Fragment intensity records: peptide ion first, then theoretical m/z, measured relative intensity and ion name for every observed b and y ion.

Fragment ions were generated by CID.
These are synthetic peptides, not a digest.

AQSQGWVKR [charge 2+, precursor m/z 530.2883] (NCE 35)
175.119=13 <y1>, 200.103=22 <b2>, 287.135=8 <b3>, 303.214=14 <y2>, 387.224=3 <y6^2+>, 402.282=18 <y3>, 415.194=4 <b4>, 430.741=81 <y7^2+>
443.233=2 <b8^2+>, 472.215=5 <b5>, 494.770=18 <y8^2+>, 588.362=10 <y4>, 645.383=56 <y5>, 658.294=3 <b6>, 757.363=8 <b7>, 773.442=30 <y6>
860.474=100 <y7>, 885.458=8 <b8>

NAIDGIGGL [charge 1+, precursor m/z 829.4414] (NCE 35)
246.145=1 <y3>, 299.171=5 <b3>, 359.229=2 <y4>, 414.198=6 <b4>, 416.250=13 <y5>, 471.220=30 <b5>, 531.277=46 <y6>, 584.304=100 <b6>
641.325=28 <b7>, 644.361=30 <y7>, 698.347=27 <b8>, 715.398=6 <y8>

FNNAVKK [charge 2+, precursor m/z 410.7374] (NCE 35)
147.113=25 <y1>, 223.160=4 <y4^2+>, 262.119=56 <b2>, 275.208=22 <y2>, 280.182=1 <y5^2+>, 337.685=32 <b6^2+>, 374.276=22 <y3>, 376.162=11 <b3>
445.313=27 <y4>, 447.199=20 <b4>, 546.267=27 <b5>, 559.356=100 <y5>, 673.399=35 <y6>, 674.362=16 <b6>

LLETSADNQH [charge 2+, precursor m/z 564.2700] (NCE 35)
227.175=45 <b2>, 284.135=3 <y2>, 336.141=3 <y6^2+>, 356.218=23 <b3>, 398.178=19 <y3>, 451.186=29 <y8^2+>, 457.266=23 <b4>, 507.728=12 <y9^2+>
513.205=41 <y4>, 544.298=16 <b5>, 584.242=49 <y5>, 615.335=13 <b6>, 671.274=48 <y6>, 730.362=12 <b7>, 772.322=72 <y7>, 844.405=3 <b8>
901.365=100 <y8>, 972.463=1 <b9>, 1014.449=3 <y9>

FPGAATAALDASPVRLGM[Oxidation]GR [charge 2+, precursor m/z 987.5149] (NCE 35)
865.454=50 <y18^2+>, 913.981=10 <y19^2+>, 915.457=100 <b10>, 1059.573=80 <y10>

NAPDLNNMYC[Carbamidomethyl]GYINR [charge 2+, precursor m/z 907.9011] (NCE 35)
289.162=2 <y2>, 402.246=5 <y3>, 511.251=1 <b5>, 565.309=1 <y4>, 622.331=6 <y5>, 709.321=1 <y11^2+>, 782.361=9 <y6>, 815.361=100 <y13^2+>
850.880=7 <y14^2+>, 870.377=2 <b8>, 945.425=9 <y7>, 1033.441=2 <b9>, 1076.465=4 <y8>, 1190.508=5 <y9>, 1193.471=1 <b10>, 1304.551=5 <y10>
1413.556=4 <b12>, 1417.635=2 <y11>, 1526.640=2 <b13>, 1629.715=2 <y13>, 1640.683=1 <b14>

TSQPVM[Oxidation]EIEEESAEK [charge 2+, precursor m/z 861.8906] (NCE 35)
276.155=1 <y2>, 317.146=2 <b3>, 347.193=2 <y3>, 434.225=7 <y4>, 513.267=3 <b5>, 563.267=7 <y5>, 605.761=1 <y10^2+>, 655.295=3 <y11^2+>
660.302=3 <b6>, 692.310=10 <y6>, 703.821=88 <y12^2+>, 767.851=71 <y13^2+>, 789.345=4 <b7>, 811.367=5 <y14^2+>, 821.352=27 <y7>, 902.429=6 <b8>
934.436=8 <y8>, 1031.471=4 <b9>, 1063.479=12 <y9>, 1160.514=2 <b10>, 1210.514=14 <y10>, 1289.557=3 <b11>, 1309.583=3 <y11>, 1376.589=2 <b12>
1406.635=100 <y12>, 1576.668=2 <b14>

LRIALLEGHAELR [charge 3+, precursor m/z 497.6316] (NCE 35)
175.119=5 <y1>, 209.126=1 <y3^2+>, 227.660=2 <b4^2+>, 270.192=4 <b2>, 288.203=18 <y2>, 313.174=26 <y5^2+>, 341.685=53 <y6^2+>, 383.277=8 <b3>
405.266=2 <b7^2+>, 406.206=8 <y7^2+>, 417.246=21 <y3>, 433.777=3 <b8^2+>, 454.314=9 <b4>, 462.749=7 <y8^2+>, 488.283=100 <y4>, 502.306=8 <b9^2+>
519.291=3 <y9^2+>, 537.825=9 <b10^2+>, 554.809=4 <y10^2+>, 567.398=23 <b5>, 602.346=19 <b11^2+>, 611.351=7 <y11^2+>, 625.342=12 <y5>, 658.888=8 <b12^2+>
680.482=20 <b6>, 682.363=24 <y6>, 689.402=3 <y12^2+>, 809.524=36 <b7>, 811.406=13 <y7>, 866.546=26 <b8>

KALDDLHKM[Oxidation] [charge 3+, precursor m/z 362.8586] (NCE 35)
166.053=3 <y1>, 216.107=7 <y3^2+>, 272.649=100 <y4^2+>, 294.148=3 <y2>, 330.163=16 <y5^2+>, 387.676=2 <y6^2+>, 397.214=2 <b7^2+>, 428.250=4 <b4>
431.207=10 <y3>, 444.218=10 <y7^2+>, 461.261=3 <b8^2+>, 479.737=28 <y8^2+>, 543.277=20 <b5>, 544.291=6 <y4>

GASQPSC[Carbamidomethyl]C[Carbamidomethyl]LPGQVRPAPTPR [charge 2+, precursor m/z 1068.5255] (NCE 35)
441.209=4 <b5>, 470.272=7 <y4>, 528.241=2 <b6>, 541.309=7 <y5>, 588.336=7 <y11^2+>, 638.362=54 <y6>, 644.878=9 <y12^2+>, 688.272=7 <b7>
724.893=6 <y13^2+>, 794.463=9 <y7>, 798.375=2 <b15^2+>, 804.909=4 <y14^2+>, 833.893=6 <b16^2+>, 848.303=100 <b8>, 882.419=2 <b17^2+>, 893.532=11 <y8>
896.951=46 <y16^2+>, 932.943=2 <b18^2+>, 961.387=26 <b9>, 981.470=7 <b19^2+>, 1004.496=80 <y18^2+>, 1021.590=6 <y9>, 1040.015=6 <y19^2+>, 1115.461=43 <b11>
1175.664=20 <y11>, 1243.519=4 <b12>, 1288.748=4 <y12>, 1342.588=6 <b13>, 1498.689=33 <b14>, 1666.779=11 <b16>, 1864.879=6 <b18>, 1961.932=7 <b19>

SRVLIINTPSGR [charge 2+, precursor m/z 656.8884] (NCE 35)
232.140=3 <y2>, 244.140=17 <b2>, 316.162=4 <y6^2+>, 319.172=7 <y3>, 341.734=3 <b6^2+>, 343.209=8 <b3>, 372.704=1 <y7^2+>, 398.756=31 <b7^2+>
416.225=29 <y4>, 429.246=23 <y8^2+>, 449.279=3 <b8^2+>, 456.293=15 <b4>, 485.788=4 <y9^2+>, 497.806=3 <b9^2+>, 517.273=20 <y5>, 535.322=11 <y10^2+>
541.322=13 <b10^2+>, 569.377=41 <b5>, 613.372=19 <y11^2+>, 631.316=48 <y6>, 682.461=32 <b6>, 744.400=100 <y7>, 796.504=28 <b7>, 857.484=52 <y8>
897.552=51 <b8>, 970.568=59 <y9>, 994.604=3 <b9>, 1069.636=73 <y10>, 1081.636=11 <b10>, 1138.658=28 <b11>

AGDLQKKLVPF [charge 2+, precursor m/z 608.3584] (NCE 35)
244.093=2 <b3>, 263.139=52 <y2>, 357.177=2 <b4>, 362.207=3 <y3>, 475.292=1 <y4>, 477.293=6 <b9^2+>, 485.235=2 <b5>, 486.816=10 <y8^2+>
525.819=7 <b10^2+>, 544.329=3 <y9^2+>, 572.840=2 <y10^2+>, 613.330=1 <b6>, 731.481=4 <y6>, 741.425=5 <b7>, 854.509=6 <b8>, 859.540=2 <y7>
953.578=100 <b9>